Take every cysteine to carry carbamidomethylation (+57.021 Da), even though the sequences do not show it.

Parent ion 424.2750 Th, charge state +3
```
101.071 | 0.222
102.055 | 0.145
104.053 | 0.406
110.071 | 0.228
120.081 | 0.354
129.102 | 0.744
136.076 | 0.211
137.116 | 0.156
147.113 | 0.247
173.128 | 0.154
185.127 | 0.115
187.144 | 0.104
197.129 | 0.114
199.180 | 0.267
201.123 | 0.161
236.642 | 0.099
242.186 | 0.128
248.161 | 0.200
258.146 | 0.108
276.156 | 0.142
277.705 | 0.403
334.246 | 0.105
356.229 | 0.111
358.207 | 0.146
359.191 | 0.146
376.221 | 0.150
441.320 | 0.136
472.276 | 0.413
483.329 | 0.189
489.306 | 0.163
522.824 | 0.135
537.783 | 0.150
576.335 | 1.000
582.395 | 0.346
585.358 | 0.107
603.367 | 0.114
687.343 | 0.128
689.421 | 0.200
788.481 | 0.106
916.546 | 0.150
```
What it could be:
1. ILKQVISLQTK (0.99)
Mass error: +0.9 ppm; Intensity explained: 63%; From protein: DNA mismatch repair protein Msh6 (MSH6, P52701); Residues: 886-896; Protein's organism: Homo sapiens
Peak labels:
576.335 y5
129.102 y1-H2O
472.276 y4-NH3
582.395 b5
199.180 a2
147.113 y1
101.071 imm. Q
689.421 y6
248.161 y2
483.329 b4
489.306 y4
201.123 int IS
173.128 int IS-CO
376.221 y3
916.546 y8
359.191 y3-NH3
358.207 y3-H2O
522.824 y9^2
242.186 int LK
356.229 int KQV
788.481 y7
236.642 y4-NH3^2

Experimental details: Sample: Homo sapiens. Proteins were digested with trypsin. Spectra were acquired by HCD fragmentation.